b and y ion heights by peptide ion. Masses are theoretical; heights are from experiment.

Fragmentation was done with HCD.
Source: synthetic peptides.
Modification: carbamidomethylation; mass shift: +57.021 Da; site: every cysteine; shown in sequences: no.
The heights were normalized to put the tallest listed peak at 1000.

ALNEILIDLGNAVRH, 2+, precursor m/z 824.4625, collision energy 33
m=156.08 i=154 <y1>
m=185.13 i=182 <b2>
m=299.17 i=358 <b3>
m=312.18 i=142 <y2>
m=383.72 i=6 <y7²⁺>
m=411.25 i=63 <y3>
m=428.21 i=1000 <b4>
m=441.23 i=11 <y8²⁺>
m=482.28 i=78 <y4>
m=497.78 i=24 <y9²⁺>
m=541.30 i=427 <b5>
m=554.32 i=45 <y10²⁺>
m=596.33 i=97 <y5>
m=610.86 i=42 <y11²⁺>
m=653.35 i=461 <y6>
m=654.38 i=223 <b6>
m=675.38 i=20 <y12²⁺>
m=732.40 i=67 <y13²⁺>
m=766.43 i=517 <y7>
m=788.94 i=9 <y14²⁺>
m=881.46 i=751 <y8>
m=994.54 i=728 <y9>
m=1107.63 i=983 <y10>
m=1220.71 i=239 <y11>
m=1237.68 i=5 <b12>
m=1349.75 i=78 <y12>
m=1463.80 i=50 <y13>
m=1492.85 i=38 <b14>

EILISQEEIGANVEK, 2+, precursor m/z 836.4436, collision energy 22
m=147.11 i=37 <y1>
m=243.13 i=216 <b2>
m=276.16 i=75 <y2>
m=356.22 i=501 <b3>
m=375.22 i=56 <y3>
m=469.30 i=217 <b4>
m=489.27 i=103 <y4>
m=556.33 i=56 <b5>
m=560.30 i=58 <y5>
m=602.30 i=44 <y11²⁺>
m=617.33 i=373 <y6>
m=658.84 i=94 <y12²⁺>
m=684.39 i=42 <b6>
m=715.38 i=265 <y13²⁺>
m=730.41 i=115 <y7>
m=771.92 i=12 <y14²⁺>
m=813.44 i=67 <b7>
m=859.45 i=166 <y8>
m=942.48 i=105 <b8>
m=988.49 i=228 <y9>
m=1055.56 i=91 <b9>
m=1112.58 i=19 <b10>
m=1116.55 i=189 <y10>
m=1183.62 i=43 <b11>
m=1203.59 i=1000 <y11>
m=1316.67 i=307 <y12>
m=1396.73 i=44 <b13>
m=1429.75 i=91 <y13>
m=1525.77 i=29 <b14>

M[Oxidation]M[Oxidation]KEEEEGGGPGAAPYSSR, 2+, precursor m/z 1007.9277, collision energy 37
m=175.12 i=141 <y1>
m=262.15 i=105 <y2>
m=295.08 i=112 <b2>
m=349.18 i=136 <y3>
m=512.25 i=75 <y4>
m=609.30 i=992 <y5>
m=680.34 i=321 <y6>
m=751.37 i=90 <y7>
m=808.39 i=93 <y8>
m=860.89 i=98 <y17²⁺>
m=905.45 i=492 <y9>
m=962.47 i=324 <y10>
m=1019.49 i=327 <y11>
m=1076.51 i=1000 <y12>
m=1205.55 i=647 <y13>
m=1334.60 i=452 <y14>
m=1463.64 i=410 <y15>
m=1592.68 i=345 <y16>
m=1720.78 i=70 <y17>

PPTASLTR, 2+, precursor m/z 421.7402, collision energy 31
m=175.12 i=60 <y1>
m=195.11 i=42 <b2>
m=276.17 i=13 <y2>
m=296.16 i=18 <b3>
m=367.20 i=5 <b4>
m=373.21 i=762 <y7²⁺>
m=389.25 i=22 <y3>
m=454.23 i=4 <b5>
m=476.28 i=123 <y4>
m=547.32 i=331 <y5>
m=567.31 i=13 <b6>
m=648.37 i=532 <y6>
m=668.36 i=4 <b7>
m=745.42 i=1000 <y7>

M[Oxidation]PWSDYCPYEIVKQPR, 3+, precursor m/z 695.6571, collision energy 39
m=175.12 i=738 <y1>
m=245.10 i=142 <b2>
m=272.17 i=541 <y2>
m=400.23 i=278 <y3>
m=431.17 i=117 <b3>
m=516.80 i=79 <y8²⁺>
m=528.33 i=713 <y4>
m=565.32 i=175 <y9²⁺>
m=627.39 i=767 <y5>
m=633.23 i=245 <b5>
m=645.34 i=95 <y10²⁺>
m=740.48 i=899 <y6>
m=796.30 i=173 <b6>
m=869.52 i=855 <y7>
m=956.33 i=100 <b7>
m=1032.58 i=332 <y8>
m=1129.64 i=1000 <y9>
m=1289.67 i=185 <y10>
m=1452.73 i=65 <y11>

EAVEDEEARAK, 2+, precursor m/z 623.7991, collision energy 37
m=147.11 i=49 <y1>
m=201.09 i=1000 <b2>
m=218.15 i=55 <y2>
m=287.67 i=7 <y5²⁺>
m=300.16 i=121 <b3>
m=352.19 i=26 <y6²⁺>
m=374.25 i=90 <y3>
m=409.70 i=71 <y7²⁺>
m=429.20 i=14 <b4>
m=445.29 i=416 <y4>
m=474.23 i=125 <y8²⁺>
m=523.76 i=127 <y9²⁺>
m=544.22 i=8 <b5>
m=559.28 i=48 <y10²⁺>
m=574.33 i=313 <y5>
m=673.27 i=12 <b6>
m=703.37 i=499 <y6>
m=818.40 i=764 <y7>
m=947.44 i=811 <y8>
m=1029.45 i=30 <b9>
m=1046.51 i=216 <y9>
m=1100.49 i=9 <b10>
m=1117.55 i=24 <y10>

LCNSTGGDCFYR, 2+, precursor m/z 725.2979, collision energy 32
m=175.12 i=368 <y1>
m=274.12 i=592 <b2>
m=338.18 i=124 <y2>
m=388.16 i=74 <b3>
m=645.28 i=383 <y4>
m=760.31 i=85 <y5>
m=817.33 i=135 <y6>
m=874.35 i=805 <y7>
m=975.40 i=503 <y8>
m=1062.43 i=556 <y9>
m=1176.47 i=1000 <y10>

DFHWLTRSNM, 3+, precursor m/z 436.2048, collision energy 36
m=150.06 i=415 <y1>
m=263.10 i=23 <b2>
m=264.10 i=10 <y2>
m=293.62 i=8 <b4²⁺>
m=351.13 i=13 <y3>
m=400.16 i=1000 <b3>
m=478.74 i=148 <b7²⁺>
m=507.23 i=112 <y4>
m=522.26 i=205 <b8²⁺>
m=522.76 i=174 <y8²⁺>
m=579.28 i=169 <b9²⁺>
m=586.24 i=125 <b4>
m=596.29 i=11 <y9²⁺>
m=608.28 i=311 <y5>
m=699.32 i=44 <b5>
m=721.37 i=72 <y6>
m=800.37 i=7 <b6>
m=907.45 i=71 <y7>
m=1043.51 i=9 <b8>

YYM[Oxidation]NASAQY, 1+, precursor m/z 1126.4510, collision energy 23
m=310.14 i=43 <y2>
m=327.13 i=10 <b2>
m=381.18 i=21 <y3>
m=468.21 i=34 <y4>
m=474.17 i=113 <b3>
m=539.25 i=41 <y5>
m=588.21 i=172 <b4>
m=653.29 i=182 <y6>
m=659.25 i=940 <b5>
m=746.28 i=475 <b6>
m=817.32 i=655 <b7>
m=945.38 i=1000 <b8>
m=963.39 i=37 <y8>

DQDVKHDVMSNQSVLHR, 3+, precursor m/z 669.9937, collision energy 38
m=175.12 i=1000 <y1>
m=244.09 i=488 <b2>
m=312.18 i=352 <y2>
m=359.12 i=491 <b3>
m=419.69 i=374 <b7²⁺>
m=425.26 i=477 <y3>
m=469.22 i=69 <b8²⁺>
m=524.33 i=374 <y4>
m=611.36 i=874 <y5>
m=739.42 i=320 <y6>
m=838.37 i=422 <b7>
m=853.46 i=401 <y7>
m=937.44 i=82 <b8>
m=940.50 i=539 <y8>
m=1071.54 i=295 <y9>
m=1170.60 i=80 <y10>

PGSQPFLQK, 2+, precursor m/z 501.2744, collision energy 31
m=147.11 i=877 <y1>
m=155.08 i=824 <b2>
m=242.11 i=529 <b3>
m=275.17 i=254 <y2>
m=370.17 i=567 <b4>
m=388.26 i=172 <y3>
m=614.29 i=193 <b6>
m=632.38 i=1000 <y5>
m=727.38 i=165 <b7>
m=760.44 i=80 <y6>
m=847.47 i=335 <y7>
m=855.44 i=164 <b8>
m=904.49 i=876 <y8>